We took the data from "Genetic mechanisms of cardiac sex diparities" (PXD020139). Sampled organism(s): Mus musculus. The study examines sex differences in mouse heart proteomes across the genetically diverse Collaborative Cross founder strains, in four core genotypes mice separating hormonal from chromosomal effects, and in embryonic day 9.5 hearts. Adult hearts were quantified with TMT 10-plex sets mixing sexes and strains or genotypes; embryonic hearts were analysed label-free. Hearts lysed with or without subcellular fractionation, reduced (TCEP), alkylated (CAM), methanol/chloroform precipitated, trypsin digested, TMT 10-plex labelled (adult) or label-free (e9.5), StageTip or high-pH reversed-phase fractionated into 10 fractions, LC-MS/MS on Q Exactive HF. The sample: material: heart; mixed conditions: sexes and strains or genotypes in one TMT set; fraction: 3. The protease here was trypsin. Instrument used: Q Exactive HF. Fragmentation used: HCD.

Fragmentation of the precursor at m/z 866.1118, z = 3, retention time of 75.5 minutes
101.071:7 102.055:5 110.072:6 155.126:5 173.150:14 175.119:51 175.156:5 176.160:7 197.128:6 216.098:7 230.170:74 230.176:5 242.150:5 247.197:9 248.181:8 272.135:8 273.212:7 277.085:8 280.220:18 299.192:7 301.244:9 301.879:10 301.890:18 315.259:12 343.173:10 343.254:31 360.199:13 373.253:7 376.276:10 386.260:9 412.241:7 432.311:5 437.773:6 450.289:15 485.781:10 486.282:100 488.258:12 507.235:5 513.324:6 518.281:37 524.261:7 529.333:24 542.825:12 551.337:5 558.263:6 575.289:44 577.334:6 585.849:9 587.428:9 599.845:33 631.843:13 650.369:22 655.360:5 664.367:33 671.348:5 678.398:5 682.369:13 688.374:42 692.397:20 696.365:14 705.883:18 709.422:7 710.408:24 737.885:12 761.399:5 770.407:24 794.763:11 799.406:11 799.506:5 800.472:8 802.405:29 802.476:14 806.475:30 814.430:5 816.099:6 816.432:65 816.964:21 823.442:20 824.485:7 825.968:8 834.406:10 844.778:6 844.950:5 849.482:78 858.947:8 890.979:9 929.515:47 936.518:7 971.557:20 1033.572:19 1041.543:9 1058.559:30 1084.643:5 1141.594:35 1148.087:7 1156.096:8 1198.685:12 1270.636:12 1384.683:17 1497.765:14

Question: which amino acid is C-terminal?
That is arginine (R).

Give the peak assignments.
175.12 (y1 +R), 360.20 (y3 +AN), 488.26 (y4 +Q), 575.29 (y5 +S), 688.37 (y6 +L), 816.43 (y7 +Q), 929.52 (y8 +I), 1058.56 (y9 +E), 587.43 (b1 +[+229.1629]-K[+229.1629]), 518.28 (b5²⁺), 631.84 (b7²⁺ +LN), 696.37 (b8²⁺ +E), 834.41 (b10²⁺ +M[+15.9949]E), 272.14 (y2-NH3), 343.17 (y3-NH3), 558.26 (y5-NH3), 671.35 (y6-NH3), 799.41 (y7-NH3), 1141.59 (y10-CH4SO), 1270.64 (y11-CH4SO), 1384.68 (y12-CH4SO), 1497.77 (y13-CH4SO), 799.51 (b3-CH4SO), 971.56 (b5-CH4SO), 1084.64 (b6-CH4SO), 1198.69 (b7-CH4SO), 844.78 (prec-CH4SO³⁺), 101.07 (imm(Q)), 102.06 (imm(E)), 230.17 (tag ion)

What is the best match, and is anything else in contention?
  [+229.1629]-K[+229.1629]M[+15.9949]EGDLNEM[+15.9949]EIQLSQANR	99%

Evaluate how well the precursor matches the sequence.
Error +3.7 ppm vs. calculated m/z 866.1086.